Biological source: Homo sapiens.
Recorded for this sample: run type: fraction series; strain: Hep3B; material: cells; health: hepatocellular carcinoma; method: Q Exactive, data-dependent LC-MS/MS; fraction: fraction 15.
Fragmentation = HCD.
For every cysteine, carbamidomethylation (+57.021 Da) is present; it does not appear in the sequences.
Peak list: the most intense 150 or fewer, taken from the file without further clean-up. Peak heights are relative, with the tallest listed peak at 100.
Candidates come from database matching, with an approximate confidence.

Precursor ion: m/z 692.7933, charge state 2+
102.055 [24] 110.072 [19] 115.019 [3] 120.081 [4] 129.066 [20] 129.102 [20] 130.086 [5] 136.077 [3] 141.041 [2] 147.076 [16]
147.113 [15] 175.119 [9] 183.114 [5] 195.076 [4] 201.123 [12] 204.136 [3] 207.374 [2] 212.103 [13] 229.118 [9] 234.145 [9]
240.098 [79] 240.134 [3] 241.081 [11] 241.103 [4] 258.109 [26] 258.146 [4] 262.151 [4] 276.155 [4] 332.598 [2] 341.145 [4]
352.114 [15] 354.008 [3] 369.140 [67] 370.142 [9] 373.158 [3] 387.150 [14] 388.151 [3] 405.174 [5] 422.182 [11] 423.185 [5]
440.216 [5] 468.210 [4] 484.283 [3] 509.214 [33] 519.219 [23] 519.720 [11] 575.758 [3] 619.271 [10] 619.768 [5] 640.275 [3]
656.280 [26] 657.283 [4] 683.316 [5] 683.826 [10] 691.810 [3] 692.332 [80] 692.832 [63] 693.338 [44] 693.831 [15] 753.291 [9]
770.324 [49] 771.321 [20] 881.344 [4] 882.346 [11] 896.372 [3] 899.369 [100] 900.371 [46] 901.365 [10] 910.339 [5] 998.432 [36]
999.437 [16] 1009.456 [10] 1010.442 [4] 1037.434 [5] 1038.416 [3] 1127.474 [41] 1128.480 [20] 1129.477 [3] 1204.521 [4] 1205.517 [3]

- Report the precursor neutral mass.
  It is 1383.572 Da, since (m/z − 1.00728) × 2 gives that value.

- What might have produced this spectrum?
  EQEVENFSCSR (99%)

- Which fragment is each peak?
  175.12 -> y1, 262.15 -> y2, 422.18 -> y3, 509.21 -> y4, 656.28 -> y5, 770.32 -> y6, 899.37 -> y7, 998.43 -> y8, 1127.47 -> y9, 258.11 -> b2, 387.15 -> b3, 753.29 -> y6-NH3, 882.35 -> y7-NH3, 619.27 -> y10-H2O++, 240.10 -> b2-H2O, 241.08 -> b2-NH3, 369.14 -> b3-H2O, 468.21 -> b4-H2O, 102.06 -> a1, 201.12 -> internal EV-CO, 229.12 -> internal EV, 120.08 -> F immonium, 241.10 -> b2-H2O iso1, 370.14 -> b3-H2O iso1, 388.15 -> b3 iso1, 423.19 -> y3 iso1, 619.77 -> y10-H2O++ iso1, 657.28 -> y5 iso1, 771.32 -> y6 iso1, 900.37 -> y7 iso1, 999.44 -> y8 iso1, 1128.48 -> y9 iso1, 1129.48 -> y9 iso2